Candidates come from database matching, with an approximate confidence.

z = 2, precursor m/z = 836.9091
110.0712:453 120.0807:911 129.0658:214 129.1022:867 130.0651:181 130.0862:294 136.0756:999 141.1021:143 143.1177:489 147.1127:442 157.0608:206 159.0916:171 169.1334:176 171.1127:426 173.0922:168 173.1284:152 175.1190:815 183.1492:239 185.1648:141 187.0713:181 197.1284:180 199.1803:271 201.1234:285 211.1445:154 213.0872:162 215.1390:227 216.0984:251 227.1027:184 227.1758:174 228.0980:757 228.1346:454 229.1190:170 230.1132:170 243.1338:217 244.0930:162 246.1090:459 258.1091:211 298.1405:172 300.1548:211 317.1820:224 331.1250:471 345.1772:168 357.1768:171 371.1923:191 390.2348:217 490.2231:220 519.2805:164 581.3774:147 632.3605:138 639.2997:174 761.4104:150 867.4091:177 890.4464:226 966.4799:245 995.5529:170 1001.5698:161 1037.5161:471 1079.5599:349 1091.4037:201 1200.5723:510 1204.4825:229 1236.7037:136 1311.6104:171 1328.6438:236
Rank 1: SSAVQYFEELETAAK
Estimated probability: 99%
Molecular formula: C74H113N17O27
Theoretical neutral mass: 1671.7992 Da
Intensity explained: 43%
Bonds covered: 10 of 14
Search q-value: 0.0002
Termini: one end was not made by the enzyme
Stretches of unproven order: S1-A3, T12-A14
Fragment matches: y1 = 147.1127, y4 = 390.2348, y5 = 519.2805, y6 = 632.3605, y7 = 761.4104, y8 = 890.4464, y9 = 1037.5161, y10 = 1200.5723, y11 = 1328.6438, b3 = 246.1090, b4 = 345.1772, y1-H2O = 129.1022, y1-NH3 = 130.0862, y2-NH3 = 201.1234, y11-NH3 = 1311.6104, b2-H2O = 157.0608, b3-H2O = 228.0980, a4 = 317.1820, Imm-F = 120.0807, Imm-Y = 136.0756

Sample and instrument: The peptides result from digestion with trypsin. Measured on Orbitrap Exploris 480 (HCD).